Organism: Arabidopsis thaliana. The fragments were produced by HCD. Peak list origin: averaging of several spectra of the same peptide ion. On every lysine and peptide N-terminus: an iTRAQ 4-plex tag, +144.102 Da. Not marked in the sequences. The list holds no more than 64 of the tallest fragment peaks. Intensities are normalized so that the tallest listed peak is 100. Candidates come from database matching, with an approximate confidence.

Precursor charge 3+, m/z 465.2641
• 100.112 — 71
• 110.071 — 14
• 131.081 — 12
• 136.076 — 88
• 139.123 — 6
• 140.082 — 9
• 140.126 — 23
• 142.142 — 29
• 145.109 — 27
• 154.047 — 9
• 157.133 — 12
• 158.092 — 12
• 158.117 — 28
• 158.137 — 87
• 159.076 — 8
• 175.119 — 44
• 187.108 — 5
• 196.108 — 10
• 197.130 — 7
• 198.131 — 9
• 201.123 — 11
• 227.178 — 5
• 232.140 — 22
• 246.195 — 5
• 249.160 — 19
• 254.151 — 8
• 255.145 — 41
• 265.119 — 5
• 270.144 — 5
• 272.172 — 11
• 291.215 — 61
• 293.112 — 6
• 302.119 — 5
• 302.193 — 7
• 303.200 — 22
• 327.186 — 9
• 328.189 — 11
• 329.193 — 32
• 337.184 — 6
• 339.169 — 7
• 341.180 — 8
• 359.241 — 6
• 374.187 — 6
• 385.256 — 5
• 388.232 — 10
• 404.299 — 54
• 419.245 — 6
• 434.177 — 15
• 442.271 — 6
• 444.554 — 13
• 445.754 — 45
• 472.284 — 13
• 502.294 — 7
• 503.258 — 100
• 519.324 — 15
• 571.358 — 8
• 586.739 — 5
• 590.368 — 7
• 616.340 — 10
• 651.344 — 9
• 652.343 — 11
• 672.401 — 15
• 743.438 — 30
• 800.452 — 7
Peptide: SVGDLTSADLK, very high
Modified residues: only the fixed ones | Elemental formula: C54[13C]6H104N14[15N]2O21 | Intensity explained: 26% | Bonds covered: 8 of 10 | From protein: Phosphoglycerate kinase 1, chloroplastic (PGK1, Q9LD57) | Position in protein: 81-91 | Stretches of unproven order: V2-G3, T6-S7
Peak labels: cleaved tag at 145.109, b(1) at 232.140, y(1) at 291.215, b(3) at 388.232, y(2) at 404.299, y(3)-NH3 at 502.294, b(4) at 503.258, y(3) at 519.324, y(4) at 590.368, b(5) at 616.340